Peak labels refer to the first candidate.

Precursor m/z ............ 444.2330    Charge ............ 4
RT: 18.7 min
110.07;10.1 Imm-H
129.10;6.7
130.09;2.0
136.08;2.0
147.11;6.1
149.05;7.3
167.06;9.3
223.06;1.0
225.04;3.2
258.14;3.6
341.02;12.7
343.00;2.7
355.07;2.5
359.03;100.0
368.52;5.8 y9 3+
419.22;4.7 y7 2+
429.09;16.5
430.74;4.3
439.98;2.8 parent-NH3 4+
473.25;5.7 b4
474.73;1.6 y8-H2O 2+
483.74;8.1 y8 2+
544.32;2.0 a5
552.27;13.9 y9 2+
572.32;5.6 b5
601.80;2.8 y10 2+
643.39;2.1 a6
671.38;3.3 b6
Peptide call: SRTQVVHESFQGRSR
Probability: 90%
Modifications: none
Molecular formula: C73H120N28O24
Monoisotopic mass: 1772.9030 Da
Mass error: -0.1 ppm
Matched intensity: 28%
Backbone bonds with an ion: 5 of 14
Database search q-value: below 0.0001
Organism: Mus musculus
Observed mass: 1772.903 Da
Stretches of unproven order: S1-Q4, S9-R15

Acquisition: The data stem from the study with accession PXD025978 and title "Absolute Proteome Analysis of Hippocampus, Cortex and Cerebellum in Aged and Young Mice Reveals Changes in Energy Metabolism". Sample source (organism): Mus musculus. Protease for the digest: trypsin. Instrument used: Q Exactive HF. Fragmentation used: HCD.